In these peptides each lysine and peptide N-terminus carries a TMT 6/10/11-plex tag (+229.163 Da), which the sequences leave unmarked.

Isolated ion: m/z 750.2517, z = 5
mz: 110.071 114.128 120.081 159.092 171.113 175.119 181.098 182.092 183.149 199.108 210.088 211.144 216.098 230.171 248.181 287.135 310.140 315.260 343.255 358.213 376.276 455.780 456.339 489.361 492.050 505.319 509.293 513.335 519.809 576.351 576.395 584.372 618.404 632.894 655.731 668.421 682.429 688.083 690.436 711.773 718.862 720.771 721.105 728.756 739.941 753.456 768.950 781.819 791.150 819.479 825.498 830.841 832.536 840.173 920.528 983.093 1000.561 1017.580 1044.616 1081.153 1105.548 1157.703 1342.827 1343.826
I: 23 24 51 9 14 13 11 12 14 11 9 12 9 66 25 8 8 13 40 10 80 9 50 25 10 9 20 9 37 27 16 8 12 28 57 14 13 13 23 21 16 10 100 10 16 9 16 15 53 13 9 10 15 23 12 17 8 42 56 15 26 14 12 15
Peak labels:
376.276 → y1 +K
489.361 → y2 +I
576.395 → y3 +S
690.436 → y4 +N
819.479 → y5 +E
920.528 → y6 +T
1017.580 → y7 +P
509.293 → y7++
455.780 → b4++
519.809 → b5++ +Q
576.351 → b6++ +I
632.894 → b7++ +L
682.429 → b8++ +V
739.941 → b9++ +D
983.093 → b11++ +EK
655.731 → b11+++
688.083 → b12+++ +P
1081.153 → b13++ +V
721.105 → b13+++
753.456 → b14+++ +P
791.150 → b15+++ +I
840.173 → b16+++ +F
1000.561 → y7-NH3
171.113 → internal-PT-CO
181.098 → internal-PT-H2O
183.149 → internal-PI-CO
199.108 → internal-PT
211.144 → internal-PI
358.213 → internal-PIF
110.071 → Imm-H
120.081 → Imm-F
230.171 → tag ion
Candidate sequences: {"KGEHQILVDEKPVPIFLVPTENSIK": 0.99}
Calculated mass: 3746.2158 Da
Mass error: +1.7 ppm
Bonds covered: 19 of 24
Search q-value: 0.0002
Observed mass: 3746.222 Da
Apparently also in the isolation window: LLPDTILEK/2 at m/z 750.48, with b2 456.339, y2 505.319, y3 618.404, b4 668.421, y5 832.536, y7 1044.616, y8 1157.703

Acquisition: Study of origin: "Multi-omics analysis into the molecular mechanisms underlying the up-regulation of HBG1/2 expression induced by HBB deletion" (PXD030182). Source organism: Homo sapiens. FASP trypsin digestion, 6-plex TMT labelling, HPLC peptide fractionation, TiO2 phosphopeptide enrichment; nano-LC (EASY-nLC 1000) C18 gradient with formic acid/acetonitrile, Orbitrap Exploris 480, DDA top-15 HCD. Conditions of this sample: strain: HUDEP2; material: cells; mixed conditions: wild type and HBB knockout. Protease used: trypsin. Fragmentation mode: HCD.